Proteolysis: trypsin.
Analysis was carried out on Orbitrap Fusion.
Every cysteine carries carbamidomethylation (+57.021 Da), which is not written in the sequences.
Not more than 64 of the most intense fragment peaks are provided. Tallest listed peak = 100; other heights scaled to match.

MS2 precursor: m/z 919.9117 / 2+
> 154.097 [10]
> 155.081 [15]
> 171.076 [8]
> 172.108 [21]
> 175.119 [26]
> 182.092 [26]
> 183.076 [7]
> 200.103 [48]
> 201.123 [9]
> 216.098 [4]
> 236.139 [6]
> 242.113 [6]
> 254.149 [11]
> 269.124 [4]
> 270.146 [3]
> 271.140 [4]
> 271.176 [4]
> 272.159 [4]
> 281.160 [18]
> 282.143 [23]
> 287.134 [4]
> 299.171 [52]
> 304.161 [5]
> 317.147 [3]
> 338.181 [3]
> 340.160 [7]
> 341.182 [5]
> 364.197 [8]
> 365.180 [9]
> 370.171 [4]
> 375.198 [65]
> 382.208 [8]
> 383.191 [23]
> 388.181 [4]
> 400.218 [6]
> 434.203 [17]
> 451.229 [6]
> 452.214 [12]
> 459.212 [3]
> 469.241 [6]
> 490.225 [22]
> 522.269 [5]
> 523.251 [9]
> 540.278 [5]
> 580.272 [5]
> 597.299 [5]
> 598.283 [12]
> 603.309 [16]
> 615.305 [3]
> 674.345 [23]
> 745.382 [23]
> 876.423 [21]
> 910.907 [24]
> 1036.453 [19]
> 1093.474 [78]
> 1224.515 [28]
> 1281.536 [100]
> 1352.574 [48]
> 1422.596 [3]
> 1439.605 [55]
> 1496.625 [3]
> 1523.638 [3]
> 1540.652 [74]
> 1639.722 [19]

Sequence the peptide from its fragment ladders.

Neutral mass 1837.809 Da (precursor m/z 919.9117, 2+).

y-ion series, C-terminus onward, starting at 19.018 (water plus a proton):
y1 175.119: +156.101 = R
y2 304.161: +129.042 = E
y3 375.198: +71.037 = A
y4 490.225: +115.027 = D
y5 603.309: +113.084 = L/I
y6 674.345: +71.036 = A
y7 745.382: +71.037 = A
y8 876.423: +131.041 = M
y9 1036.453: +160.030 = C(+57.02)
y10 1093.474: +57.021 = G
y11 1224.515: +131.041 = M
y12 1281.536: +57.021 = G
y13 1352.574: +71.038 = A
y14 1439.605: +87.031 = S
y15 1540.652: +101.047 = T
y16 1639.722: +99.070 = V
The last y ion falls 199.09 short of MH+, which corresponds to possibly A + Q (order not shown)

b series from the N-terminal end, starting value H+ (1.007):
b2 200.103: +199.096 = possibly A + Q (order not shown)
b3 299.171: +99.068 = V
b4 400.218: +101.047 = T
b ion 615.305: +215.087 = possibly N + T, or Q + S (order not shown)

Together the steps give [199.096 Da]VTSAGMGCMAALDAER, with each open stretch written as its mass. Read L as L or I.

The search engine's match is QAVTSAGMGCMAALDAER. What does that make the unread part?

199.096 Da is QA, whose residues add up to 199.096.
The peptide's calculated mass is 1837.812 Da.

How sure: 0.99
Assignments:
y1 175.119
y2 304.161
y3 375.198
y4 490.225
y5 603.309
y6 674.345
y7 745.382
y8 876.423
y9 1036.453
y10 1093.474
y11 1224.515
y12 1281.536
y13 1352.574
y14 1439.605
y15 1540.652
y16 1639.722
b2 200.103
b3 299.171
b4 400.218
b7 615.305
y2-NH3 287.134
y15-NH3 1523.638
b2-H2O 182.092
b2-NH3 183.076
b3-H2O 281.160
b3-NH3 282.143
b4-H2O 382.208
b4-NH3 383.191
b5-H2O 469.241
b6-H2O 540.278
b7-H2O 597.299
b7-NH3 598.283
a2 172.108
a3 271.176
p-H2O 2+ 910.907
int. VT 201.123
int. SAG 216.098
int. AVT-H2O 254.149
int. AVT 272.159
int. TSAG 317.147